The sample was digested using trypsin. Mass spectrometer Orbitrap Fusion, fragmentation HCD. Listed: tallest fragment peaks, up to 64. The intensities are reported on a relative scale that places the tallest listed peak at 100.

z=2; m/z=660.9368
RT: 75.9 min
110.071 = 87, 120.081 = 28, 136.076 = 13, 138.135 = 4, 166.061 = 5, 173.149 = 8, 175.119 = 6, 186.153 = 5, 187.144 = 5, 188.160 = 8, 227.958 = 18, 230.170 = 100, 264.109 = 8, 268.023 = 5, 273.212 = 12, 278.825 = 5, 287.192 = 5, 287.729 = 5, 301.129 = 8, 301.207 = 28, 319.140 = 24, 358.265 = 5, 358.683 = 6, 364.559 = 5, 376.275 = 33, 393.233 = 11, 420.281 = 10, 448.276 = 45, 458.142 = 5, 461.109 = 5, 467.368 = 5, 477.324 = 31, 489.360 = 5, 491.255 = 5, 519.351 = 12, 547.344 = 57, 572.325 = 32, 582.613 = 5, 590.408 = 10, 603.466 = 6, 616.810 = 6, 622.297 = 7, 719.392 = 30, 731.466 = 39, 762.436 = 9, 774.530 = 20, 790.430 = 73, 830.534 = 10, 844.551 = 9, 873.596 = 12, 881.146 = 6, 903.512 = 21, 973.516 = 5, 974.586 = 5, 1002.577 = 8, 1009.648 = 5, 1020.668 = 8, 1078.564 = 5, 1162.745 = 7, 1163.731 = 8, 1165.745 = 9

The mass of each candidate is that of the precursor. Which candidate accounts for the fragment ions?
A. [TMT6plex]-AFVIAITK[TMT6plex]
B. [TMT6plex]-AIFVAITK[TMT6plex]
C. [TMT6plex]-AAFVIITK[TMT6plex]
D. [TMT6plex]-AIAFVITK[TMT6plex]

It is A, [TMT6plex]-AFVIAITK[TMT6plex].

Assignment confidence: very high, 99%
Peak labels: cleaved tag at 230.170 | b3 at 547.344 | b2 at 448.276 | b5 at 731.466 | y1 at 376.275 | y2 at 477.324 | immonium F at 120.081 | b1 at 301.207 | y5 at 774.530 | a3 at 519.351 | a1 at 273.212 | y6 at 873.596 | a2 at 420.281 | y3 at 590.408 | b6 at 844.551 | y7 at 1020.668 | y1-H2O at 358.265